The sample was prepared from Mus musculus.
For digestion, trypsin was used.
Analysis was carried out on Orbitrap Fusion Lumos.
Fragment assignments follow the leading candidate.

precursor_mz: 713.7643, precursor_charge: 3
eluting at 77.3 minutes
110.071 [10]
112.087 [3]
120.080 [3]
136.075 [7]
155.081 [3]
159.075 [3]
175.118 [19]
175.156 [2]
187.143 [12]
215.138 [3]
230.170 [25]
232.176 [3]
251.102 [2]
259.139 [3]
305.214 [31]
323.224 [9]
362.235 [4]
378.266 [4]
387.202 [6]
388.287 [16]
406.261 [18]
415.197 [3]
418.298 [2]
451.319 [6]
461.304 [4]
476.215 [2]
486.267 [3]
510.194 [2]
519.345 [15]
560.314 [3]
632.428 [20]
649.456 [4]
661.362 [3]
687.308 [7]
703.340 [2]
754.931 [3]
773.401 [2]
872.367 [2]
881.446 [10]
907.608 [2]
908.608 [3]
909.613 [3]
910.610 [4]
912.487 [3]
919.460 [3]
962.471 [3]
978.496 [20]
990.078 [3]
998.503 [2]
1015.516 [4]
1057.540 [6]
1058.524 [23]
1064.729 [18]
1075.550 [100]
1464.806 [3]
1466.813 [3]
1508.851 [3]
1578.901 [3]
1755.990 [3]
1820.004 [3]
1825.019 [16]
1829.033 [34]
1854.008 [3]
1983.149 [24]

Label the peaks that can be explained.
m/z 175.118: y1
m/z 560.314: y5
m/z 661.362: y6
m/z 881.446: y8
m/z 978.496: y9
m/z 1075.550: y10
m/z 406.261: b1
m/z 519.345: b2
m/z 632.428: b3
m/z 1064.729: b4
m/z 259.139: y2-17
m/z 486.267: y4-17
m/z 1057.540: y10-18
m/z 1058.524: y10-17
m/z 378.266: a1
m/z 155.081: int(PG)
m/z 159.075: int(TG)
m/z 187.143: int(LT-28)
m/z 215.138: int(LT)
m/z 415.197: int(PPGY)
m/z 476.215: int(PGYTG)
m/z 112.087: immonium R-17
m/z 136.075: immonium Y
m/z 305.214: intact tag

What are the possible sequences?
1) (+304.21)-TLLK(+304.21)PPGYTGNLTR (confidence 99%)

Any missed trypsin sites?
No missed cleavages.

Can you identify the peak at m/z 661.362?
The peak at m/z 661.362 comes from y6, that is, the last 6 residues (TGNLTR), charge 1+.

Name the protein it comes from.
G2 and S phase-expressed protein 1 (Gtse1, Q8R080), residues 295 to 308.